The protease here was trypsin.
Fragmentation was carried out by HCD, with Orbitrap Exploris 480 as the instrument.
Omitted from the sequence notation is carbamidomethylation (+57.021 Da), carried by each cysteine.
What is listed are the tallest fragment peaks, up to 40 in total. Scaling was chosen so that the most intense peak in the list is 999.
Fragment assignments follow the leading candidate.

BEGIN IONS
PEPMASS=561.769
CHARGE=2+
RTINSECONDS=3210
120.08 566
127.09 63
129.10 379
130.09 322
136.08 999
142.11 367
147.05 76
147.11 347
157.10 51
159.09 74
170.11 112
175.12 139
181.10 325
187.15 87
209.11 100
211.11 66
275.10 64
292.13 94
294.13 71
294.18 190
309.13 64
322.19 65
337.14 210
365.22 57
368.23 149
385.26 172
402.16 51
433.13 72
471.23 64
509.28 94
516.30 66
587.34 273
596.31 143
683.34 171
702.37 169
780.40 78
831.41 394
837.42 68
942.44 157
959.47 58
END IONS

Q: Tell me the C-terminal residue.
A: Arginine, i.e. R.

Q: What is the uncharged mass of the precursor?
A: 1121.523 Da = 2 × (m/z − 1.00728).

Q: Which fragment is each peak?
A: 175.12 = y1 | 385.26 = y3 | 516.30 = y4 | 587.34 = y5 | 702.37 = y6 | 831.41 = y7 | 959.47 = y8 | 292.13 = b2 | 368.23 = y3-17 | 942.44 = y8-17 | 471.23 = y8-18^2+ | 275.10 = b2-17 | 136.08 = immonium Y

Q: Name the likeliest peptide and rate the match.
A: YQEDAMPIR (99%)

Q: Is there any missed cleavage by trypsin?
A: There are none.

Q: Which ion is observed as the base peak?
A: mz=136.08; ion=immonium Y; description=the immonium ion of tyrosine